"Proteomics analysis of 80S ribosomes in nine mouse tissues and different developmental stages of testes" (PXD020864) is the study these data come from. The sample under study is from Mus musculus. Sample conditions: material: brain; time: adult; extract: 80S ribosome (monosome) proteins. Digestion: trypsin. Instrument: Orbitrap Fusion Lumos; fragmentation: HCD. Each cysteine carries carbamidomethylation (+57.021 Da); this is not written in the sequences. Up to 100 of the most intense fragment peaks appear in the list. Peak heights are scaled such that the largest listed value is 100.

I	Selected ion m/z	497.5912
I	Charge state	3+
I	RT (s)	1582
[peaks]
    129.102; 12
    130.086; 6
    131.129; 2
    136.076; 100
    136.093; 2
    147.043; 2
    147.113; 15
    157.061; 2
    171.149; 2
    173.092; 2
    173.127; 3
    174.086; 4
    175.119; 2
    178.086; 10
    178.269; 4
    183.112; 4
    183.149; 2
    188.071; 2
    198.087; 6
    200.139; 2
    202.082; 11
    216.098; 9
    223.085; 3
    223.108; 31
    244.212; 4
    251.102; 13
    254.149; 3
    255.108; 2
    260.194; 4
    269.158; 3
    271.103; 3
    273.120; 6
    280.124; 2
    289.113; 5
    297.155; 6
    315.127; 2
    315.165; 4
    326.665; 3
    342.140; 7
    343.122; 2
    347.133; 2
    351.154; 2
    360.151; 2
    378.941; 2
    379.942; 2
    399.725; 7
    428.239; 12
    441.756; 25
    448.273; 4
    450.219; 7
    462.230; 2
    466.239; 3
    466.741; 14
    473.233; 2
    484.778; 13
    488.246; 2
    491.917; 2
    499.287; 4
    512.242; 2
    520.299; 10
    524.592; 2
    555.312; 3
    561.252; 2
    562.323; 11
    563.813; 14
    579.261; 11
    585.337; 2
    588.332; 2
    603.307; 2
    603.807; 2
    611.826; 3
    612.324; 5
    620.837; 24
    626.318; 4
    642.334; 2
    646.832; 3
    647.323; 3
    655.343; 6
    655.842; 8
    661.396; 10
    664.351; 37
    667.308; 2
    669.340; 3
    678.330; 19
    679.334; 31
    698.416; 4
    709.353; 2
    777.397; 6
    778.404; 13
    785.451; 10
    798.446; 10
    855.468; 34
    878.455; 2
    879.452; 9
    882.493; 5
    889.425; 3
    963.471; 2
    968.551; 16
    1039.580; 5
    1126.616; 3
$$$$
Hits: {"YSNSALGHVNSTIK": "confident, 99%"}
Modifications: none
Formula: C64H103N19O22
Calculated mass: 1489.7525 Da
Mass error: -0.5 ppm
Explained intensity: 59%
Cleavages seen: 12 of 13
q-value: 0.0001
Protein match: Reticulon-4 (Rtn4, Q99P72)
Location: 1061-1074
Precursor neutral mass: 1489.752 Da
Order not shown by the fragments: S11-T12
Interpreted peaks:
- y1, 147.113
- y2, 260.194
- y4, 448.273
- y5, 562.323
- y6, 661.396
- y7, 798.446
- y7++, 399.725
- y8, 855.468
- y8++, 428.239
- y9, 968.551
- y9++, 484.778
- y10, 1039.580
- y10++, 520.299
- y11, 1126.616
- y11++, 563.813
- y12++, 620.837
- y13++, 664.351
- b2, 251.102
- y1-H2O, 129.102
- y1-NH3, 130.086
- y12-H2O++, 611.826
- y12-NH3++, 612.324
- y13-H2O++, 655.343
- y13-NH3++, 655.842
- b3-H2O, 347.133
- a2, 223.108
- precursor-NH3+++, 491.917
- internal SN-CO, 174.086
- internal SN, 202.082
- internal NSA-H2O, 255.108
- internal SNS-H2O, 271.103
- internal NSA, 273.120
- internal SNS, 289.113
- internal SNSA, 360.151
- immonium Y, 136.076